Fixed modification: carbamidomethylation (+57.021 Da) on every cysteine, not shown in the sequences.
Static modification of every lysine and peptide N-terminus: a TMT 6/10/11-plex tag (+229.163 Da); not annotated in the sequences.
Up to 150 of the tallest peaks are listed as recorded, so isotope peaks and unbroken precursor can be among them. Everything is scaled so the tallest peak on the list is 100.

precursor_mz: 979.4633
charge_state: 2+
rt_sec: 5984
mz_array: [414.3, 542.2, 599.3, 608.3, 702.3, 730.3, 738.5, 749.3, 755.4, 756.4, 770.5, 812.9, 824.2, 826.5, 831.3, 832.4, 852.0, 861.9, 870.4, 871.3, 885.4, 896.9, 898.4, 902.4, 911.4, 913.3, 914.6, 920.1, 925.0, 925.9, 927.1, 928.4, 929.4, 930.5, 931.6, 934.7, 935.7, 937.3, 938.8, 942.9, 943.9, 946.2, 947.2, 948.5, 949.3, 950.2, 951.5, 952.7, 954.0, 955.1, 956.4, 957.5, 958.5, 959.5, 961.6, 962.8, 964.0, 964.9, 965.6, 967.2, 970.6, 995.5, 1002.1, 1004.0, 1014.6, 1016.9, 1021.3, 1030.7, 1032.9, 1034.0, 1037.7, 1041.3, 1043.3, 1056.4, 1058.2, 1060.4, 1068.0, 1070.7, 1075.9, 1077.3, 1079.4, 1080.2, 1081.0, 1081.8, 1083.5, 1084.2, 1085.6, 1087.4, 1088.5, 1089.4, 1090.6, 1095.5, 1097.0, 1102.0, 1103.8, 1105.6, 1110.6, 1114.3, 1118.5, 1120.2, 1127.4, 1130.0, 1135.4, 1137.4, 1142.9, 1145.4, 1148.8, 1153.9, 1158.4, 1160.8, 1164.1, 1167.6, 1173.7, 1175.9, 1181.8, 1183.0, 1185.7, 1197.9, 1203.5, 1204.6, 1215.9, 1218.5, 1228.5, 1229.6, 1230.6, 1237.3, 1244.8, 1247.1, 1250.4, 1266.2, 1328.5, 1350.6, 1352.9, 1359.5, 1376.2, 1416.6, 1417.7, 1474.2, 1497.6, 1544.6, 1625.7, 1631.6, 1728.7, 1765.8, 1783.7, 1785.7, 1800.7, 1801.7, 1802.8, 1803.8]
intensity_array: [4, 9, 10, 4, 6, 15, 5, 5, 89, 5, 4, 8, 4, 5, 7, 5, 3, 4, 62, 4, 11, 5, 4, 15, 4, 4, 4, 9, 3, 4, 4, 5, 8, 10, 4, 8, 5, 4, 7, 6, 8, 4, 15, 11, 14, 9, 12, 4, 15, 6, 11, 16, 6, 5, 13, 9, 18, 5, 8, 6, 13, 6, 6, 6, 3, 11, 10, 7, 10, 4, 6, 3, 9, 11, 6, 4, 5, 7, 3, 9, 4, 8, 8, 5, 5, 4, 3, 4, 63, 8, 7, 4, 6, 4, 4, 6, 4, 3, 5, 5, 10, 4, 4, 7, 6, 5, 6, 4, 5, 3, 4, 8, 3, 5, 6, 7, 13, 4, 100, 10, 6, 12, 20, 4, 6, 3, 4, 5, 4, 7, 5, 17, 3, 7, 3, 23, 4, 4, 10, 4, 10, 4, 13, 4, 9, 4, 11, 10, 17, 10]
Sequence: PSQGMTAADDFFQGTR
Reliability: 99%
Modified residues: only the fixed ones
Molecular formula: C81[13C]4H129N22[15N]O28S
Protein match: Dihydropyrimidinase-related protein 1 (CRMP1, Q14194)
Residues: 79-94
Protein's organism: Homo sapiens
Neutral mass: 1956.912 Da
Residues whose order the peaks leave open: A8-D9, G14-T15
Peak identities: 414.3 b2 | 542.2 b3 | 599.3 b4 | 608.3 y5 | 702.3 a5 | 730.3 b5 | 755.4 y6 | 756.4 y6 iso1 | 831.3 b6 | 832.4 b6 iso1 | 870.4 y7 | 871.3 y7 iso1 | 885.4 b7-NH3 | 902.4 b7 | 956.4 b8-NH3 | 970.6 prec-H2O^2 | 1056.4 y9 | 1088.5 b9 | 1089.4 b9 iso1 | 1127.4 y10 | 1203.5 b10 | 1204.6 b10 iso1 | 1228.5 y11 | 1229.6 y11 iso1 | 1350.6 b11 | 1359.5 y12 | 1416.6 y13 | 1417.7 y13 iso1 | 1497.6 b12 | 1544.6 y14 | 1625.7 b13 | 1631.6 y15 | 1765.8 b15-H2O | 1783.7 b15

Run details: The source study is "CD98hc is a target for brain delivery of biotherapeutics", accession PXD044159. Source organism: Homo sapiens. The protein sample was treated with trypsin for digestion. These are CID spectra acquired on Orbitrap Fusion. Fragments were measured at unit resolution, so match them within 0.5 m/z.